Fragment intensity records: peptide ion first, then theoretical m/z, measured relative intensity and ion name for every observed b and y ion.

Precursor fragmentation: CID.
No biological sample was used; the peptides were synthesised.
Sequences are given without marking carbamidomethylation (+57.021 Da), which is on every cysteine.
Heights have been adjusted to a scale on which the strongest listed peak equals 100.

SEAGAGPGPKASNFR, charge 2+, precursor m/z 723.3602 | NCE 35
217.082 [1] b2
288.119 [1] b3
322.187 [3] y2
345.140 [2] b4
410.227 [6] y7++
416.178 [1] b5
436.230 [3] y3
438.738 [4] y8++
487.264 [31] y9++
515.775 [31] y10++
523.262 [15] y4
551.294 [17] y11++
562.770 [3] b13++
570.252 [1] b7
579.804 [29] y12++
594.299 [20] y5
615.323 [100] y13++
627.273 [2] b8
679.844 [6] y14++
819.447 [19] y7
852.421 [1] b10
876.469 [9] y8
923.458 [5] b11
973.521 [40] y9
1010.490 [2] b12
1030.543 [32] y10
1101.580 [3] y11
1124.533 [3] b13
1158.601 [4] y12
1229.639 [2] y13
1271.601 [2] b14

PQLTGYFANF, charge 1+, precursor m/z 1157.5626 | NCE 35
339.203 [6] b3
440.250 [13] b4
497.272 [6] b5
498.235 [5] y4
660.335 [50] b6
661.298 [7] y5
718.320 [4] y6
807.404 [49] b7
819.367 [19] y7
878.441 [65] b8
932.451 [36] y8
992.484 [100] b9
1060.510 [5] y9

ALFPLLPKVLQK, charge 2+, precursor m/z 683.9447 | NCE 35
332.197 [3] b3
388.255 [2] y3
413.281 [2] y7++
429.250 [2] b4
469.823 [2] y8++
487.324 [2] y4
518.350 [100] y9++
542.334 [3] b5
591.884 [72] y10++
610.892 [2] b11++
648.426 [2] y11++
655.418 [17] b6
712.472 [38] y6
825.556 [10] y7
938.640 [4] y8
979.634 [2] b9
1035.693 [36] y9
1092.718 [2] b10
1182.761 [2] y10
1220.776 [3] b11

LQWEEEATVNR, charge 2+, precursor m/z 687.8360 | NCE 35
242.150 [21] b2
289.162 [14] y2
388.230 [13] y3
428.229 [9] b3
489.278 [29] y4
557.272 [11] b4
560.315 [20] y5
567.265 [17] y9++
631.294 [7] y10++
815.357 [10] b6
818.400 [24] y7
886.394 [14] b7
947.443 [23] y8
987.442 [7] b8
1086.510 [7] b9
1133.522 [100] y9
1200.553 [3] b10

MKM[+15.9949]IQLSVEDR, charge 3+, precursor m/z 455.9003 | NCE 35
145.577 [1] y2++
175.119 [8] y1
260.143 [16] b2
290.146 [14] y2
303.148 [20] y5++
324.664 [25] b5++
359.690 [26] y6++
381.206 [41] b6++
407.178 [5] b3
419.188 [89] y3
423.719 [10] y7++
424.722 [45] b7++
474.256 [13] b8++
480.261 [3] y8++
518.257 [82] y4
520.262 [12] b4
538.778 [11] b9++
553.779 [18] y9++
596.291 [16] b10++
605.289 [100] y5
617.827 [42] y10++
648.321 [23] b5
718.373 [40] y6
761.405 [11] b6
846.432 [2] y7
848.437 [5] b7